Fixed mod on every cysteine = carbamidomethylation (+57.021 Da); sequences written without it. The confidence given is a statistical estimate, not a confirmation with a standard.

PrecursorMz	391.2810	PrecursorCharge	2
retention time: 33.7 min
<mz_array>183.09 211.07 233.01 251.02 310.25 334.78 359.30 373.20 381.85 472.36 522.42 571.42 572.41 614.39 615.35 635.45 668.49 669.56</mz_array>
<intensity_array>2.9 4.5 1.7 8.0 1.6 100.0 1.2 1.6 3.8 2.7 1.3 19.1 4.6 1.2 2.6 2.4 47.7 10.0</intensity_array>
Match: IPVLIVK [99%]
Chemical formula: C39H72N8O8
Calculated monoisotopic mass: 780.5473 Da
Share of listed intensity explained: 91%
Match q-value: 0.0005
From protein: Stress response protein NhaX (nhaX, O07552)
Organism: Bacillus subtilis
Precursor neutral mass: 780.547 Da
Residues whose order the peaks leave open: I5-V6
Assigned peaks: 359.30 is y3, 472.36 is y4, 571.42 is y5, 668.49 is y6, 334.78 is y6++, 211.07 is b2, 310.25 is b3, 635.45 is b6, 183.09 is a2, 572.41 is y5 isotope, 669.56 is y6 isotope

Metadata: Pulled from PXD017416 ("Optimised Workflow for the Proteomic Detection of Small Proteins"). The sample originates from Bacillus subtilis subsp. subtilis str. 168. Protease: trypsin. The fragmentation method was CID. MS2 resolution: low (0.5 m/z tolerance).